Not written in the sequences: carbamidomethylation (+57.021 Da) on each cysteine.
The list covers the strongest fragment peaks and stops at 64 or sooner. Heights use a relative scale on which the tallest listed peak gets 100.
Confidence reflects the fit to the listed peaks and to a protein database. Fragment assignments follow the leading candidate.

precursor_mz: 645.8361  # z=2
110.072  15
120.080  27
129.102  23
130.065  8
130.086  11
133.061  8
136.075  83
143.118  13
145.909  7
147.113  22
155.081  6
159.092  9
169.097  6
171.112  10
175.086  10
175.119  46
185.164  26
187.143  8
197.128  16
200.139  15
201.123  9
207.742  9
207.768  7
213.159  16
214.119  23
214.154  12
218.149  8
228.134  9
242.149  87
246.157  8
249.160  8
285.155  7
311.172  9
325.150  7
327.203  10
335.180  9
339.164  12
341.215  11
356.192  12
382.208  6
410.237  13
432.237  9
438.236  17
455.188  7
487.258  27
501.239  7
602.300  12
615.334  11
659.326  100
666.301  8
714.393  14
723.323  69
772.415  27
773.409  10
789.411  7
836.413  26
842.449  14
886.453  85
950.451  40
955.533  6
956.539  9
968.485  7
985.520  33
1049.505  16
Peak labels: y(1) +R = 175.12, y(2) +A = 246.16, y(3) +W = 432.24, y(5) +SM[+15.9949] = 666.30, y(6) +G = 723.32, y(7) +I = 836.41, y(8) +N = 950.45, y(9) +V = 1049.51, b(3) +GAI = 242.15, b(4) +V = 341.22, y(5)-CH4SO = 602.30, y(6)-CH4SO = 659.33, y(8)-CH4SO = 886.45, y(9)-CH4SO = 985.52, b(5)-NH3 = 438.24, a(3) = 214.15, internal-NIG = 285.16, internal-IVN = 327.20, W immonium = 159.09
Rank 1: GAIVNIGSM[+15.9949]WAR [secure, 99%]
PTMs: oxidation on M9; Formula: C56H91N17O16S; Intensity explained: 49%; Bonds covered: 8 of 11; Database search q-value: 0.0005; Stretches of unproven order: G1-I3, S8-M9

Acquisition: Protein digestion was performed with trypsin. Spectra from Q Exactive, fragmentation method HCD.